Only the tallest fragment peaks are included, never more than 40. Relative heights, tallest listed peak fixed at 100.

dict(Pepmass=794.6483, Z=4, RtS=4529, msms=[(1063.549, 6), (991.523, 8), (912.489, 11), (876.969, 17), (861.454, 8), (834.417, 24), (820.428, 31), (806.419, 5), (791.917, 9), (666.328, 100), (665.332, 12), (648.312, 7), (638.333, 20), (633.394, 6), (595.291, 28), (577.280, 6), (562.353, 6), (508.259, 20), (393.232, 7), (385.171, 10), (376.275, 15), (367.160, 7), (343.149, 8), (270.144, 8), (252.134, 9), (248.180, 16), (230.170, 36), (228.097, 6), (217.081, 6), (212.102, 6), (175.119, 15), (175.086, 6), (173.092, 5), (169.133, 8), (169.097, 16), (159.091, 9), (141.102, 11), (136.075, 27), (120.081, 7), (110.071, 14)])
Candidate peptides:
#1 [+229.1629]-YDSAPATDGSGTALGW[+15.9949]TVAWK[+229.1629]NNYR [very low, 35%]
#2 [+229.1629]-YDSAPATDGSGTALGWTVAW[+15.9949]K[+229.1629]NNYR [very low, 35%]
#3 other [very low, 30%]
Same sequence; the site is what is uncertain.
Measured neutral mass: 3174.564 Da
Fragment ions, taking the likeliest candidate: 136.075 -> imm. Y, 141.102 -> int. AP-CO, 159.091 -> imm. W, 169.097 -> int. AP, 173.092 -> int. AT, 175.119 -> y1+, 217.081 -> int. TD, 230.170 -> cleaved tag, 252.134 -> int. PAT-H2O, 270.144 -> int. PAT, 385.171 -> int. PATD, 393.232 -> b1+, 508.259 -> b2+, 577.280 -> b3-H2O+, 595.291 -> b3+, 638.333 -> a4+, 648.312 -> b4-H2O+, 666.328 -> b4+, 791.917 -> y10++, 806.419 -> a6+, 820.428 -> y11++, 834.417 -> b6+, 876.969 -> y12++, 912.489 -> y13++, 991.523 -> y15++, 1063.549 -> y17++

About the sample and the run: Sample from Mus musculus. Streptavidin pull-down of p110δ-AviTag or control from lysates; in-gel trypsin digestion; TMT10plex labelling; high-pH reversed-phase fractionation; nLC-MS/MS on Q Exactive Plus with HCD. The sample: material: CD4+ T cell blasts; extract: streptavidin affinity purification; mixed: p110δ-AviTag vs control pull-down, unstimulated vs TCR-stimulated. The protease here was trypsin. The peptide ions were fragmented by HCD; the mass spectrometer was Q Exactive Plus.